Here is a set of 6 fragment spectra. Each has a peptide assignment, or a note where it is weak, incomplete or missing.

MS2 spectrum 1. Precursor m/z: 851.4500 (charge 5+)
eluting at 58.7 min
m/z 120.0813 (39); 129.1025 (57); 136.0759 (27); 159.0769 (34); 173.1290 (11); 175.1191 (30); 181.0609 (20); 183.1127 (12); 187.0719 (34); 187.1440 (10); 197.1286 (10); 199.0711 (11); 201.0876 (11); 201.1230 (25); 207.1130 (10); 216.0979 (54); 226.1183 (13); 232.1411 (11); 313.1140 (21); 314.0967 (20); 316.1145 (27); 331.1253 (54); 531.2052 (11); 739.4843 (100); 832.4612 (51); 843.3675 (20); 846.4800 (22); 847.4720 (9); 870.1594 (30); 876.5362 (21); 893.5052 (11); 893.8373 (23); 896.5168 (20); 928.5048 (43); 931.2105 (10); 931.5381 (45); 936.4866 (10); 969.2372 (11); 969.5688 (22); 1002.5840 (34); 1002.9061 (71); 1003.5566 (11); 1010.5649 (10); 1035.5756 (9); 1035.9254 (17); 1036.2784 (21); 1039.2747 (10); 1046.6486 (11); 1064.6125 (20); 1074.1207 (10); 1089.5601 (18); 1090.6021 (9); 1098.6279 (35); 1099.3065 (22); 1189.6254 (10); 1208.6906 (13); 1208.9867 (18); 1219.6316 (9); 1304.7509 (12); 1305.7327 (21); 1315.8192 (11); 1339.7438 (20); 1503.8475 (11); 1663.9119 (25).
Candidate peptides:
  SQDAEVGDGTTSVTLLAAEFLKQVKPYVEEGLHPQIIIR isolated at M+1 - 0.55
  SQDAEVGDGTTSVTLLAAEFLKQ(+0.98)VKPYVEEGLHPQIIIR - 0.35
The 1 Da shift has two readings: isotope or deamidation.
Marked peaks under the best match: 120.0813: imm(F), 136.0759: imm(Y), 159.0769: GT internal, 173.1290: VT-CO internal, 175.1191: y(1), 183.1127: VT-H2O internal, 187.0719: DA internal, 199.0711: b(2)-NH3, 201.0876: AE internal, 201.1230: VT internal, 216.0979: b(2), 226.1183: PQ internal, 313.1140: b(3)-H2O, 314.0967: b(3)-NH3, 316.1145: DAE internal, 331.1253: b(3), 531.2052: b(5), 739.4843: y(6), 832.4612: y(14)²⁺, 876.5362: y(7), 893.5052: y(23)³⁺, 893.8373: y(23)³⁺ 13C, 896.5168: y(15)²⁺, 931.2105: y(24)³⁺, 931.5381: y(24)³⁺ 13C, 1002.5840: y(26)³⁺, 1046.6486: y(9), 1064.6125: y(28)³⁺, 1074.1207: y(18)²⁺, 1339.7438: y(23)²⁺, 1663.9119: y(14)

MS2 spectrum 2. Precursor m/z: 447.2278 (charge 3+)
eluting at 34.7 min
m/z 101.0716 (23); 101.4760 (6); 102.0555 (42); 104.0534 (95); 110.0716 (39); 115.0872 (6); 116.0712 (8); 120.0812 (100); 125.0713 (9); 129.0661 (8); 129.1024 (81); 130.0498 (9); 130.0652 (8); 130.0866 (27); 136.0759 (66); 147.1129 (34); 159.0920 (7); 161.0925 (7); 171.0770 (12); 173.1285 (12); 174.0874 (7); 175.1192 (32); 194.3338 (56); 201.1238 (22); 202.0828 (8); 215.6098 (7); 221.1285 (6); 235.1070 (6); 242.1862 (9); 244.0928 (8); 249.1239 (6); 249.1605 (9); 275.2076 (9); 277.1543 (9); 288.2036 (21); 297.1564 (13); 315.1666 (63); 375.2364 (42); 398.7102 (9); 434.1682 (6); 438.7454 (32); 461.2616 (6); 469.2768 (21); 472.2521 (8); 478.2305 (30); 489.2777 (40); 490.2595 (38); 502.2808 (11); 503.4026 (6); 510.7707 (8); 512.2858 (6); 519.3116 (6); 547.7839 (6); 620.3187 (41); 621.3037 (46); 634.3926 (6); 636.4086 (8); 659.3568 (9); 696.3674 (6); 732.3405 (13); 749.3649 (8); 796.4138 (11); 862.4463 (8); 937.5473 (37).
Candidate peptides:
  NSLYLQMN(+0.98)SLR - 0.80
  NSLYLQ(+0.98)MNSLR - 0.15
Too few site-determining ions to place the modification firmly.
Marked peaks under the best match: 101.0716: imm(Q), 104.0534: imm(M), 136.0759: imm(Y), 174.0874: a(2), 175.1192: y(1), 202.0828: b(2), 288.2036: y(2), 297.1564: b(3)-H2O, 315.1666: b(3), 375.2364: y(3), 472.2521: y(4)-H2O, 478.2305: b(4), 490.2595: y(4), 621.3037: y(5), 732.3405: y(6)-NH3, 749.3649: y(6), 862.4463: y(7)

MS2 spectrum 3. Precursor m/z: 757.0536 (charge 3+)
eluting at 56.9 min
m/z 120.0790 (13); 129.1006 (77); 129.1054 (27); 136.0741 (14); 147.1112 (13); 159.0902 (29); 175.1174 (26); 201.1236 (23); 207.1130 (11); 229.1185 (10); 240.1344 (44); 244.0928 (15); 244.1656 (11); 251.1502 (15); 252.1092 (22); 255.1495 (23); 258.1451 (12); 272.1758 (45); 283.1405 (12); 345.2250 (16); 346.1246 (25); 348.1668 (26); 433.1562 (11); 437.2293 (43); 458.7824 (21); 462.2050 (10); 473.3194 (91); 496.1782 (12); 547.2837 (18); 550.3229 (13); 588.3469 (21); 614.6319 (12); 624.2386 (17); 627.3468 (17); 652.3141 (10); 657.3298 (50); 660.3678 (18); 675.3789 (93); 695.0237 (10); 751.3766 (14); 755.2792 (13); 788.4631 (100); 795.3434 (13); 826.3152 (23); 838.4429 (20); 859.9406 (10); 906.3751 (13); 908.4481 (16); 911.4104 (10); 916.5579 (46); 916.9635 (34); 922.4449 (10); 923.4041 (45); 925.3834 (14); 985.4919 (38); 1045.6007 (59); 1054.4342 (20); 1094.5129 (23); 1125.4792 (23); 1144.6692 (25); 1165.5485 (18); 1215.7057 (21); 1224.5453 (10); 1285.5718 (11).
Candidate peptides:
  WLHNEDQMAVEKLSDGIRK - 0.99
Bond coverage: 15 of 18
Marked peaks: 129.1006: y(1)-H2O, 147.1112: y(1), 159.0902: imm(W), 201.1236: LS internal, 229.1185: VE internal, 240.1344: EK-H2O internal, 244.0928: NE internal, 251.1502: LH internal, 252.1092: HN internal, 258.1451: EK internal, 272.1758: a(2), 437.2293: b(3), 458.7824: y(8)²⁺, 462.2050: b(7)²⁺, 473.3194: y(4), 496.1782: HNED internal, 588.3469: y(5), 657.3298: y(17)³⁺, 675.3789: y(6), 695.0237: y(18)³⁺, 751.3766: p-NH3³⁺, 788.4631: y(7), 795.3434: b(6), 859.9406: y(15)²⁺, 906.3751: b(7)-NH3, 908.4481: y(16)-NH3²⁺, 916.5579: y(8), 916.9635: y(16)²⁺, 923.4041: b(7), 985.4919: y(17)²⁺, 1045.6007: y(9), 1054.4342: b(8), 1125.4792: b(9), 1144.6692: y(10), 1215.7057: y(11), 1224.5453: b(10)

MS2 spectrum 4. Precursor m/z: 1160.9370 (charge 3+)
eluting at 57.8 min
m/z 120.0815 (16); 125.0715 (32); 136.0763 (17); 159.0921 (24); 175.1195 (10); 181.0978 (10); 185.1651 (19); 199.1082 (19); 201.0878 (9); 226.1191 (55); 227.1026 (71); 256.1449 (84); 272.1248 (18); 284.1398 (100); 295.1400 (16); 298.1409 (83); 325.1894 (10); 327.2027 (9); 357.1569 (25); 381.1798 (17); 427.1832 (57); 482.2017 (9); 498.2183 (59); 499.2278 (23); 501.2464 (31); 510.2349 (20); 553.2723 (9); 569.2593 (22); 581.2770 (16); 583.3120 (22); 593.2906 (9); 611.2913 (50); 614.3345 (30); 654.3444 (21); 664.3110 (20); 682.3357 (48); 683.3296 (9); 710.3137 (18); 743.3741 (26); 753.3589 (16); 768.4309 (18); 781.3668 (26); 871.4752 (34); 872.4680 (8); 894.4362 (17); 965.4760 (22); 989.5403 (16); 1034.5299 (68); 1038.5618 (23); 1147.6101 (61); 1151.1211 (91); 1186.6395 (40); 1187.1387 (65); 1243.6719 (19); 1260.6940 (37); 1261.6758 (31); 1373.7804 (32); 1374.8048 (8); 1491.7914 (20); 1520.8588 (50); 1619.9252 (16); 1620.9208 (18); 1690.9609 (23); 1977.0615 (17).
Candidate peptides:
  NTPWPEAEAIAPQVGNDAVFLILYKELYYR - 0.99
Bond coverage: 17 of 29
Marked peaks: 120.0815: imm(F), 136.0763: imm(Y), 159.0921: imm(W), 175.1195: y(1), 272.1248: AEA internal, 295.1400: b(3)-H2O, 298.1409: PEA internal, 325.1894: PQV internal, 427.1832: PEAE internal, 482.2017: b(4)-NH3, 498.2183: PEAEA internal, 499.2278: b(4), 501.2464: y(3), 510.2349: PWPE internal, 569.2593: ELYY internal, 581.2770: PWPEA internal, 614.3345: y(4), 710.3137: PWPEAE internal, 743.3741: y(5), 871.4752: y(6), 1034.5299: y(7), 1038.5618: y(17)²⁺, 1147.6101: y(8), 1151.1211: y(19)²⁺, 1186.6395: y(20)²⁺, 1187.1387: y(20)²⁺ 13C, 1243.6719: y(9)-NH3, 1260.6940: y(9), 1373.7804: y(10), 1491.7914: y(26)²⁺, 1520.8588: y(11), 1619.9252: y(12), 1620.9208: y(12) 13C, 1690.9609: y(13), 1977.0615: y(16)

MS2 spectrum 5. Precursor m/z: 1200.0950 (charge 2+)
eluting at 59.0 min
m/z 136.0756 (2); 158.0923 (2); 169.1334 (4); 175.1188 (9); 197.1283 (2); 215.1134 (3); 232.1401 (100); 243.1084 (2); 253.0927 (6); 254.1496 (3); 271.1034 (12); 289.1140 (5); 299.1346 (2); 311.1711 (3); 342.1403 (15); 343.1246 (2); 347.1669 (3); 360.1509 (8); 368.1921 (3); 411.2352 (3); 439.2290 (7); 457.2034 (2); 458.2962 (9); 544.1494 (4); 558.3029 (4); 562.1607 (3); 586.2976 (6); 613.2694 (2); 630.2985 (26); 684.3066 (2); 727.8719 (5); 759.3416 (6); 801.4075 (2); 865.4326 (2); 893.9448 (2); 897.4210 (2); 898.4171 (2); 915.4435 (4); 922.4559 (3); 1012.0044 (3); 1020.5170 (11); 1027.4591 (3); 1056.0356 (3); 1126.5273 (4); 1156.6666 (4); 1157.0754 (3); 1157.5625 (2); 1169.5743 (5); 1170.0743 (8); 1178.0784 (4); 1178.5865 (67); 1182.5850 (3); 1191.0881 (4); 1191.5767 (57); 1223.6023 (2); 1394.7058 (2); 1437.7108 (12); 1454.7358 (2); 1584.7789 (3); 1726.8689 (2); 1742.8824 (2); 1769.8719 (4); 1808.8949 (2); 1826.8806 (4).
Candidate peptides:
  (+43.01)-GSTAPVGGGAFPTIVEREPWDGR - 0.99
Bond coverage: 14 of 22
Marked peaks: 158.0923: y(1)-NH3, 169.1334: PV-CO internal, 175.1188: y(1), 197.1283: PV internal, 215.1134: y(2)-NH3, 232.1401: y(2), 243.1084: GGGA internal, 254.1496: PVG internal, 271.1034: b(3)-H2O, 289.1140: b(3), 311.1711: PVGG internal, 342.1403: b(4)-H2O, 347.1669: y(3), 360.1509: b(4), 368.1921: PVGGG internal, 439.2290: PVGGGA internal, 457.2034: b(5), 613.2694: y(5)-NH3, 630.2985: y(5), 727.8719: y(12)²⁺, 759.3416: y(6), 801.4075: y(13)²⁺, 865.4326: y(15)²⁺, 893.9448: y(16)²⁺, 898.4171: y(7)-NH3, 915.4435: y(7), 922.4559: y(17)²⁺, 1012.0044: y(19)-NH3²⁺, 1020.5170: y(19)²⁺, 1027.4591: y(8)-NH3, 1056.0356: y(20)²⁺, 1126.5273: y(9)-NH3, 1191.0881: p-H2O²⁺, 1191.5767: p-NH3²⁺, 1437.7108: y(12)-NH3, 1454.7358: y(12), 1584.7789: y(13)-NH3, 1769.8719: b(18), 1826.8806: y(17)-NH3

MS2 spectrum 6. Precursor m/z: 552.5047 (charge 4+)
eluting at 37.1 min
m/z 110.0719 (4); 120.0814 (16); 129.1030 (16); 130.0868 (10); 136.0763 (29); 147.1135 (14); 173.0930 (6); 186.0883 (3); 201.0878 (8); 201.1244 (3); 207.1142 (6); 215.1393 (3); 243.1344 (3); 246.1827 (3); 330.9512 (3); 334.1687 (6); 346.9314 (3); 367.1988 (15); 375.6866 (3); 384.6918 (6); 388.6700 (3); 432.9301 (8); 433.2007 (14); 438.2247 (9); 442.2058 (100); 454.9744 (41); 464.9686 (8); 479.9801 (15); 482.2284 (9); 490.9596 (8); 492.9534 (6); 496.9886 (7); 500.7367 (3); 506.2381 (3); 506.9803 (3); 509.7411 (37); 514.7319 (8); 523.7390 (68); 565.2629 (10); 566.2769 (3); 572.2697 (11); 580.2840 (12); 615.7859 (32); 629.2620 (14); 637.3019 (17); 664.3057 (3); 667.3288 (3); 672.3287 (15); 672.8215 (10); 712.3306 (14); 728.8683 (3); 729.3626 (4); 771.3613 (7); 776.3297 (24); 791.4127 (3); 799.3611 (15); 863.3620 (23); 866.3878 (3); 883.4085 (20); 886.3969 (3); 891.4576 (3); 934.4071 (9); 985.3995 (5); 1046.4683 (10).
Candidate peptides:
  RSGHTQTDYINASFM(+15.99)DGYK - 0.99
Bond coverage: 13 of 18
Marked peaks: 110.0719: imm(H), 120.0814: imm(F), 129.1030: y(1)-H2O, 130.0868: y(1)-NH3, 136.0763: imm(Y), 147.1135: y(1), 186.0883: NA internal, 334.1687: b(6)²⁺, 367.1988: y(3), 375.6866: b(7)-H2O²⁺, 384.6918: b(7)²⁺, 388.6700: y(6)²⁺, 433.2007: b(8)-H2O²⁺, 438.2247: b(4), 442.2058: b(8)²⁺, 482.2284: y(4), 514.7319: b(9)-H2O²⁺, 523.7390: b(9)²⁺, 565.2629: y(5)-CH4SO, 572.2697: y(10)-H2O²⁺, 580.2840: b(10)²⁺, 629.2620: y(5), 637.3019: b(11)²⁺, 664.3057: b(12)-NH3²⁺, 667.3288: b(6), 672.8215: b(12)²⁺, 712.3306: y(6)-CH4SO, 776.3297: y(6), 799.3611: y(7)-CH4SO, 863.3620: y(7), 866.3878: b(8)-NH3, 883.4085: b(8), 934.4071: y(8), 1046.4683: b(9)

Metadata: The sample was obtained from Homo sapiens. Digestion enzyme: trypsin. The spectra were recorded with HCD fragmentation.